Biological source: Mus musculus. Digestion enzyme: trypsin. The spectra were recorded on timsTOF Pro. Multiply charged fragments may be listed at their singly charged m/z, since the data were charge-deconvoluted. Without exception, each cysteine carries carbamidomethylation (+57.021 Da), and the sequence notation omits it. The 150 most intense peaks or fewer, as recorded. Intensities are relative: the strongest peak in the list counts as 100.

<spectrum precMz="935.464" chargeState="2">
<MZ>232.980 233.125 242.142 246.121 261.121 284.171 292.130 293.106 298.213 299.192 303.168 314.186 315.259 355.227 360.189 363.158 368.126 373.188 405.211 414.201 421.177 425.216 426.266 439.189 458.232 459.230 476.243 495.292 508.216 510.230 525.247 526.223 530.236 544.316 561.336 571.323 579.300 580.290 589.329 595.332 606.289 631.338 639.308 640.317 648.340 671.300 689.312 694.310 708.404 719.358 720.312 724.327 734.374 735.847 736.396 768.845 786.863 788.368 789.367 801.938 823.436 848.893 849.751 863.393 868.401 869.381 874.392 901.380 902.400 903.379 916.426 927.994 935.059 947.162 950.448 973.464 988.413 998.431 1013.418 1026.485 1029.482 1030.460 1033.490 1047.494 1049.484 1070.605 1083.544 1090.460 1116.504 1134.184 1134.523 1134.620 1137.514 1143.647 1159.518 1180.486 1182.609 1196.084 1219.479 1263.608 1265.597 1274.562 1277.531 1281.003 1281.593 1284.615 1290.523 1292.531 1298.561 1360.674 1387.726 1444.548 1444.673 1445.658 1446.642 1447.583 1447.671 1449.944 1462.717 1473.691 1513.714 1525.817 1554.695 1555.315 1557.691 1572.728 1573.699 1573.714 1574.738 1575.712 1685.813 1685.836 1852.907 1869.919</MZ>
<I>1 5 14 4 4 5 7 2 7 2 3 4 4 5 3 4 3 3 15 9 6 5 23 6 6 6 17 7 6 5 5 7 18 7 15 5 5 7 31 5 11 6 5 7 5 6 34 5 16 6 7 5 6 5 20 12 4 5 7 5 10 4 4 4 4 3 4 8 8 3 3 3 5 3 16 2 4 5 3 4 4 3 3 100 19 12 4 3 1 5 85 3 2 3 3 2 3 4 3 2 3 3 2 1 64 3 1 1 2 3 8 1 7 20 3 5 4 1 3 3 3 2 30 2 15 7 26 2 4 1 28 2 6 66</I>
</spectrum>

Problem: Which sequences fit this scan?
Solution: ALIQYFSPYVSADMHK
How sure: 0.99

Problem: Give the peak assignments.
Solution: y(2) +HK (284.171), y(4) +DM (530.236), y(8) (950.448), y(9) +P (1047.494), y(10) +S (1134.523), y(11) +F (1281.593), y(12) +Y (1444.673), y(13) +Q (1572.728), y(13)++ (786.863), y(14) +I (1685.813), b(3) +ALI (298.213), b(4) +Q (426.266), b(5) +Y (589.329), b(6) +F (736.396), b(7) +S (823.436), b(9) +PY (1083.544), b(10) +V (1182.609), y(9)-H2O (1029.482), y(9)-NH3 (1030.460), y(10)-H2O (1116.504), y(13)-H2O (1554.695), b(5)-H2O (571.323), a(5) (561.336), a(6) (708.404), p (1869.919), PY internal (261.121), QY internal (292.130), PYV internal (360.189), IQY internal (405.211)

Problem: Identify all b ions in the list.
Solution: b3, b4, b5, b6, b7, b9 and b10.

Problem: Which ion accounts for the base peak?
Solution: The annotation at m/z 1047.494 is y(9), which stands for the last 9 residues (PYVSADMHK), charge 1+.

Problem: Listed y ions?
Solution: y2, y4, y8, y9, y10, y11, y12, y13 and y14.

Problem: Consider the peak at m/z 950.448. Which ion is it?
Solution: m/z 950.448 is identified as y(8), representing the last 8 residues (YVSADMHK), charge 1+.